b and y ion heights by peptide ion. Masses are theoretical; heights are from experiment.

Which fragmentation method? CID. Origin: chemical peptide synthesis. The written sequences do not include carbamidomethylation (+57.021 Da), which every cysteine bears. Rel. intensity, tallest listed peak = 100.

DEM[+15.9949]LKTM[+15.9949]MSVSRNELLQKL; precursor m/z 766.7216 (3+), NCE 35
245.08|10.3 "b2"
251.17|3.3 "y4²⁺"
260.20|13.7 "y2"
317.15|1.0 "b5²⁺"
372.24|3.7 "y6²⁺"
388.26|6.6 "y3"
392.11|21.9 "b3"
429.26|8.2 "y7²⁺"
441.19|10.2 "b7²⁺"
501.34|14.3 "y4"
505.20|11.1 "b4"
506.71|10.9 "b8²⁺"
550.23|6.5 "b9²⁺"
550.82|1.5 "y9²⁺"
599.76|46.5 "b10²⁺"
600.36|15.7 "y10²⁺"
614.42|19.0 "y5"
633.29|16.6 "b5"
643.28|23.0 "b11²⁺"
709.40|100.0 "y12²⁺"
721.33|17.3 "b12²⁺"
734.34|77.6 "b6"
743.47|38.8 "y6"
778.35|5.2 "b13²⁺"
782.91|6.4 "y13²⁺"
833.44|33.0 "y14²⁺"
842.87|27.7 "b14²⁺"
881.37|6.3 "b7"
897.48|31.1 "y15²⁺"
899.41|39.7 "b15²⁺"
954.03|31.0 "y16²⁺"
955.95|86.7 "b16²⁺"
1012.41|22.5 "b8"
1013.61|5.7 "y8"
1019.98|71.3 "b17²⁺"
1027.54|25.0 "y17²⁺"
1084.03|36.6 "b18²⁺"
1099.45|5.4 "b9"
1100.64|9.8 "y9"
1198.52|1.3 "b10"
1199.71|1.3 "y10"
1285.55|1.9 "b11"
1286.74|2.0 "y11"
1441.65|0.6 "b12"
1555.69|0.5 "b13"
1910.90|0.5 "b16"

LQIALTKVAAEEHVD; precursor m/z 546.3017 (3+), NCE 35
233.11|1.7 "y2"
242.15|14.2 "b2"
250.11|1.1 "y4²⁺"
314.63|0.8 "y5²⁺"
350.15|2.2 "y6²⁺"
355.23|3.4 "b3"
370.17|1.6 "y3"
426.27|3.1 "b4"
434.29|2.3 "b8²⁺"
435.20|1.4 "y8²⁺"
469.81|5.7 "b9²⁺"
499.21|4.8 "y4"
499.25|4.8 "y9²⁺"
505.32|4.5 "b10²⁺"
539.36|0.9 "b5"
549.77|0.1 "y10²⁺"
606.32|3.7 "y11²⁺"
628.26|2.9 "y5"
634.37|1.5 "b12²⁺"
640.40|3.3 "b6"
641.84|35.8 "y12²⁺"
698.38|100.0 "y13²⁺"
699.29|18.9 "y6"
702.90|5.7 "b13²⁺"
752.43|19.7 "b14²⁺"
762.41|5.1 "y14²⁺"
768.50|2.0 "b7"
770.33|6.9 "y7"
867.57|0.9 "b8"
869.40|1.8 "y8"
938.60|0.5 "b9"
997.49|0.1 "y9"
1098.54|0.1 "y10"
1267.73|0.1 "b12"

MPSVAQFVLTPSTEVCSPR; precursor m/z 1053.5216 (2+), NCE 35
316.13|0.6 "b3"
359.20|1.6 "y3"
415.20|1.2 "b4"
486.24|1.7 "b5"
519.23|2.6 "y4"
567.27|0.3 "y10²⁺"
614.30|4.2 "b6"
618.30|3.9 "y5"
673.34|1.1 "y12²⁺"
747.35|2.1 "y6"
761.37|6.9 "b7"
846.42|2.8 "y15²⁺"
848.39|3.5 "y7"
860.43|12.8 "b8"
895.96|3.9 "y16²⁺"
935.43|4.4 "y8"
939.47|2.5 "y17²⁺"
973.52|15.2 "b9"
988.00|1.3 "y18²⁺"
1032.48|100.0 "y9"
1074.57|7.5 "b10"
1133.53|48.9 "y10"
1171.62|1.3 "b11"
1246.61|38.5 "y11"
1258.65|1.1 "b12"
1345.68|18.3 "y12"
1359.70|1.0 "b13"
1488.74|2.0 "b14"
1492.75|7.9 "y13"
1587.81|0.7 "b15"
1620.81|3.4 "y14"
1691.84|4.2 "y15"
1747.84|1.0 "b16"
1790.91|1.0 "y16"
1834.87|0.5 "b17"
1877.94|0.6 "y17"
1931.92|0.4 "b18"